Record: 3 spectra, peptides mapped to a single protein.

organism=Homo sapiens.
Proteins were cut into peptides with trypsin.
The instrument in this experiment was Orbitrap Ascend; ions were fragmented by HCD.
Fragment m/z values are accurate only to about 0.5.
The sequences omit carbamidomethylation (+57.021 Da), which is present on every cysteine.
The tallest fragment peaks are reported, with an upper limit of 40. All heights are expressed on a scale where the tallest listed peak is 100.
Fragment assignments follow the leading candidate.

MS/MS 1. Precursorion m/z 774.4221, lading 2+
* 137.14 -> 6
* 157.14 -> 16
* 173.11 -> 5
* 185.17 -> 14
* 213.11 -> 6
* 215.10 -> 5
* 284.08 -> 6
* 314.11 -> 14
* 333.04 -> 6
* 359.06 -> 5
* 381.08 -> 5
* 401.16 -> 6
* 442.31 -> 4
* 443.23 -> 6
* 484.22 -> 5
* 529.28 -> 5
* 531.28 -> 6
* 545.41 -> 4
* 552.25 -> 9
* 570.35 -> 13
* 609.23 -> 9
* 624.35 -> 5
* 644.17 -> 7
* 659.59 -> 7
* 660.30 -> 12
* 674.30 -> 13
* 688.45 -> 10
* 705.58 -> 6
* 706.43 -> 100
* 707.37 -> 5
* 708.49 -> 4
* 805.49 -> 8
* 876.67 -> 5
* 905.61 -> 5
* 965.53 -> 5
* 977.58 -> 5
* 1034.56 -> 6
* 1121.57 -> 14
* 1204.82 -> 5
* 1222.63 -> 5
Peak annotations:
284.08 → y(2) +EK[+8.0142]
609.23 → y(5) +PDL
706.43 → y(6) +P
805.49 → y(7) +V
977.58 → y(9) +TA
1034.56 → y(10) +G
1121.57 → y(11) +S
185.17 → b(2) +AL
314.11 → b(3) +E
137.14 → y(1)-H2O
688.45 → y(6)-H2O
552.25 → y(11)-H2O++
157.14 → a(2)
707.37 → y(6) isotope
Suggested sequence: ALELSGTAVPPDLEK[+8.0142] [99%]

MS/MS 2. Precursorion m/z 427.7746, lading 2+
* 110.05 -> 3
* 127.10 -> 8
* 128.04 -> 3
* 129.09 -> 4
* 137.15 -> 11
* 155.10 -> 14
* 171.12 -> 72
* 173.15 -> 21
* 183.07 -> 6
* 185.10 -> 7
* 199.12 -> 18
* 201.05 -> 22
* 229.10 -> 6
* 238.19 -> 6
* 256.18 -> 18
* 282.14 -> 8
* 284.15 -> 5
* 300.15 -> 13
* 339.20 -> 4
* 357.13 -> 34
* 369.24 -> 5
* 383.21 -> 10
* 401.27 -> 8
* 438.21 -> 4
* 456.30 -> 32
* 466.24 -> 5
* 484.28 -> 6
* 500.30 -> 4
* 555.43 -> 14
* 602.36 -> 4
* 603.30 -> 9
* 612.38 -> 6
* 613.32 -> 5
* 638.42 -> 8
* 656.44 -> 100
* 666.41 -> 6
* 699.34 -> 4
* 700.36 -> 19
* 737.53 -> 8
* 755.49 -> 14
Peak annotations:
155.10 → y(1) +K[+8.0142]
256.18 → y(2) +T
357.13 → y(3) +T
456.30 → y(4) +V
555.43 → y(5) +V
656.44 → y(6) +T
755.49 → y(7) +V
199.12 → b(2) +VV
300.15 → b(3) +T
700.36 → b(7)
137.15 → y(1)-H2O
238.19 → y(2)-H2O
339.20 → y(3)-H2O
438.21 → y(4)-H2O
638.42 → y(6)-H2O
737.53 → y(7)-H2O
282.14 → b(3)-H2O
171.12 → a(2)
Suggested sequence: VVTVVTTK[+8.0142] [99%]

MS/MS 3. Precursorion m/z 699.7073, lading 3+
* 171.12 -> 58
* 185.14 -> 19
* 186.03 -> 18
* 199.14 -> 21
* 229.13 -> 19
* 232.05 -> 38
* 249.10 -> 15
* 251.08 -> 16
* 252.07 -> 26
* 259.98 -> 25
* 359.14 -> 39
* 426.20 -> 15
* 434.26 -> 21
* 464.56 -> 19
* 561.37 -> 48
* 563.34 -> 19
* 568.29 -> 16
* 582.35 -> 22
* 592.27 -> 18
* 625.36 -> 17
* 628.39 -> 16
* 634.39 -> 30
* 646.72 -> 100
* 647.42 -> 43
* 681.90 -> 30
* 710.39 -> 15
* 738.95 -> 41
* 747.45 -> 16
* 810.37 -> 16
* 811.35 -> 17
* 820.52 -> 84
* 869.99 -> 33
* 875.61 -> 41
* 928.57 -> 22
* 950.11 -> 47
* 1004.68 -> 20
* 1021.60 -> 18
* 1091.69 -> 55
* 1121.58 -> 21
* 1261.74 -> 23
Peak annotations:
185.14 → y(1) +R[+10.0083]
434.26 → y(3) +LK[+8.0142]
563.34 → y(4) +E
634.39 → y(5) +A
747.45 → y(6) +I
875.61 → y(7) +Q
1004.68 → y(8) +E
1091.69 → y(9) +S
1261.74 → y(11) +GI
681.90 → y(12)++ +T
710.39 → y(13)++ +G
738.95 → y(14)++ +G
820.52 → y(15)++ +Y
869.99 → y(16)++ +V
950.11 → y(17)++ +C
199.14 → b(2) +VV
359.14 → b(3) +C
171.12 → a(2)
Suggested sequence: VVCVYGGTGISEQIAELK[+8.0142]R[+10.0083] [99%]

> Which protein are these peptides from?
Probable ATP-dependent RNA helicase DDX46 (DDX46, Q7L014).

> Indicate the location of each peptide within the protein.
VVTVVTTK (264-271), VVCVYGGTGISEQIAELKR (476-494), ALELSGTAVPPDLEK (737-751).

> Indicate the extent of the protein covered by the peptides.
Sequence coverage: 42/1031 residues, 4%.